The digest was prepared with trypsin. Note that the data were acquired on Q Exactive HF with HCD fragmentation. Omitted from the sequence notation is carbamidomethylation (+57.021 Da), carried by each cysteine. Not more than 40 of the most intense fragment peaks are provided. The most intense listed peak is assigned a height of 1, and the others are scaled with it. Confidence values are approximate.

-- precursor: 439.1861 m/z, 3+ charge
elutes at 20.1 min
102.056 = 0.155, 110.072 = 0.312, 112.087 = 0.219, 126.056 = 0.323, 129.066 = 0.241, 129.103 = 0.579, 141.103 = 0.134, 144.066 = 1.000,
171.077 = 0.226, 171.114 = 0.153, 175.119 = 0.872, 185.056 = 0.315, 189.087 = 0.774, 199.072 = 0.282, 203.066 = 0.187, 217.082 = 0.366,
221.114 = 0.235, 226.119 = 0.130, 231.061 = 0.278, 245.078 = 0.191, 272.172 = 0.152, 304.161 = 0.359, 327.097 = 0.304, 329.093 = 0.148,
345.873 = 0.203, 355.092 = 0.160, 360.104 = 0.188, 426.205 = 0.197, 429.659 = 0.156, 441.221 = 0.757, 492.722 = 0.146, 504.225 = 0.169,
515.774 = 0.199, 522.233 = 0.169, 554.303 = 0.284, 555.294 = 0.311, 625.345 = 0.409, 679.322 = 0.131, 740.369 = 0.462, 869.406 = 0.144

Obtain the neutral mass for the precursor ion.
The m/z less the proton mass (1.00728), all multiplied by 3, is 1314.536 Da.

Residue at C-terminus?
The residue is arginine (R).

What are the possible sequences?
DTDDEDALHER (prob. 99%)

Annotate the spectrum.
y1 = 175.119 | y2 = 304.161 | y3 = 441.221 | y3(2+) = 221.114 | y4 = 554.303 | y5 = 625.345 | y6 = 740.369 | y7 = 869.406 | y8(2+) = 492.722 | b2 = 217.082 | y7-H2O(2+) = 426.205 | b2-H2O = 199.072 | a2 = 189.087 | internal DD-CO = 203.066 | internal DD = 231.061 | internal DE = 245.078 | internal DDE = 360.104 | E immonium = 102.056 | H immonium = 110.072 | R-NH3 immonium = 112.087

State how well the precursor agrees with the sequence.
Error +3.1 ppm vs. calculated m/z 439.1847.

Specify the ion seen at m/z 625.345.
You are looking at y5 at m/z 625.345, which corresponds to the last 5 residues (ALHER), charge 1+.

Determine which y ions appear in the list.
y1, y2, y3, y4, y5, y6, y7 and y8.